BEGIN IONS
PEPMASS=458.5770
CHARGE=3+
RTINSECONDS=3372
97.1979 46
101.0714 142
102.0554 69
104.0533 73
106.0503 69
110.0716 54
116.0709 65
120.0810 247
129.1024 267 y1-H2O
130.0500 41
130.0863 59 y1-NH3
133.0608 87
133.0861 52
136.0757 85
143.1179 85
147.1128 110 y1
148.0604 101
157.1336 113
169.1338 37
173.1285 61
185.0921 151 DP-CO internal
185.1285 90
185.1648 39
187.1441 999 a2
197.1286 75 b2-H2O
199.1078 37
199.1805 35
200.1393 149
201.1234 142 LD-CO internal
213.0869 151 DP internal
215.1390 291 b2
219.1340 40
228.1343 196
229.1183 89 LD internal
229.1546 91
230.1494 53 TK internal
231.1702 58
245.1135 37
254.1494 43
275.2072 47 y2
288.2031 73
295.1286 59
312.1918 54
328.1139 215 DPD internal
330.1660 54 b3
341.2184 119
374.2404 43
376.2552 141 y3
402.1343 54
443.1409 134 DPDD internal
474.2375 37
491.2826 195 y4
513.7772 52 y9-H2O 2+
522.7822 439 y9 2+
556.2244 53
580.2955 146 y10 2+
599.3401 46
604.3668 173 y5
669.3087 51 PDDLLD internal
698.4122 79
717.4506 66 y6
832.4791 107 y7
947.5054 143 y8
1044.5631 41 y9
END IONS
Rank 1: TLDPDDLLDTKK
Probability: 0.99
PTMs: none | Formula: C59H100N14O23 | Theoretical neutral mass: 1372.7086 Da | Precursor mass error: +0.4 ppm | Matched intensity: 61% | Backbone bonds with an ion: 10 of 11 | Source protein: Transthyretin-like protein 16 (ttr-16, P55955) | Species: Caenorhabditis elegans | Observed mass: 1372.709 Da | Termini: one end was not made by the enzyme | Order not fixed by the main ion series: T1-L2

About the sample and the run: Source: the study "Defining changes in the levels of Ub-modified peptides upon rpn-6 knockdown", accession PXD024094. Species: Caenorhabditis elegans. Worms lysed in urea, trypsin digested, diGly (K-ε-GG) antibody enrichment of Ub-peptides, C18 StageTip cleanup, label-free LC-MS/MS on Q Exactive Plus. The sample: material: whole worms; genotype: wild type; time: day 5 of adulthood; extract: diGly (K-ε-GG) peptide enrichment; treatment: vector RNAi (control). Protein cleavage by trypsin. MS2 fragmentation method: HCD.